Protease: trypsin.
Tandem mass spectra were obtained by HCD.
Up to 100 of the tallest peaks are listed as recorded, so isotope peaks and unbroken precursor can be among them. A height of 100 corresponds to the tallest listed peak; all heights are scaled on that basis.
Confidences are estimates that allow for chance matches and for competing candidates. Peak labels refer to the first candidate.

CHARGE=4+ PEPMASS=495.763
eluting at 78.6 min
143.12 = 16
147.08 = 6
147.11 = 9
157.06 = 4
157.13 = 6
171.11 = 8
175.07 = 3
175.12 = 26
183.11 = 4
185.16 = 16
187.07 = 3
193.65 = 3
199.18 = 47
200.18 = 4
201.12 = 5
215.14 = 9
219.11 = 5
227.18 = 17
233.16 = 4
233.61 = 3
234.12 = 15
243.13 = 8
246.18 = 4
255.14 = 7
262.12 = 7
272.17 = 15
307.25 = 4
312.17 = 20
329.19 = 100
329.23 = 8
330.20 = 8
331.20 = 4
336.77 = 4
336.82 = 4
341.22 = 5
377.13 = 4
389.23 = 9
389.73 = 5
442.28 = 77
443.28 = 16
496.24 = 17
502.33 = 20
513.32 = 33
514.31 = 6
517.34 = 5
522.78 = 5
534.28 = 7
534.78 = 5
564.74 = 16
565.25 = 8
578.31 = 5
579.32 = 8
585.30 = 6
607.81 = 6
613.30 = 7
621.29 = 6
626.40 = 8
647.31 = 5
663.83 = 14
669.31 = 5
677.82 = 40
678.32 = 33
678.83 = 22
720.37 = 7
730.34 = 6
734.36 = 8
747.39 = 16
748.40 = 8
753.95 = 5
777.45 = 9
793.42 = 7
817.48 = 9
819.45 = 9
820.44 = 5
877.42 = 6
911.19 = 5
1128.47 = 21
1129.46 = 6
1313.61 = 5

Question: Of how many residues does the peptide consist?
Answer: Its length is 18 residues.

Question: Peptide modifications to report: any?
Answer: No, none to report.

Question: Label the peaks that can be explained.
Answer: 175.12 y1 | 272.17 y2 | 329.19 y3 | 442.28 y4 | 513.32 y5 | 626.40 y6 | 877.42 y16(2+) | 585.30 y16(3+) | 227.18 b2 | 341.22 b3 | 613.30 b11(2+) | 677.82 b12(2+) | 734.36 b13(2+) | 255.14 y2-NH3 | 312.17 y3-NH3 | 669.31 b12-NH3(2+) | 199.18 a2 | 143.12 int. IG-CO | 171.11 int. IG | 187.07 int. GE | 215.14 int. EL-CO | 234.12 int. NF-CO | 243.13 int. EL | 262.12 int. NF | 200.18 a2 13C | 330.20 y3 13C | 443.28 y4 13C | 514.31 y5 13C | 678.32 b12(2+) 13C

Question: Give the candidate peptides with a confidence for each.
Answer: LINFNKGEHDGELAIGPR - 99%

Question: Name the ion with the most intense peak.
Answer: mz=329.19; ion=y3; description=the last 3 residues (GPR), charge 1+

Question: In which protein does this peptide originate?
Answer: Outer membrane protein beta-barrel domain-containing protein (AZI85_15960, A0A150WTQ9, Bdellovibrio bacteriovorus), residues 92 to 109 (other genes whose proteins hold it: 1).

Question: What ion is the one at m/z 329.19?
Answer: Peak at m/z 329.19, assigned y3: the last 3 residues (GPR), charge 1+.

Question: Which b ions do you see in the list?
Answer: b2, b3, b11, b12 and b13.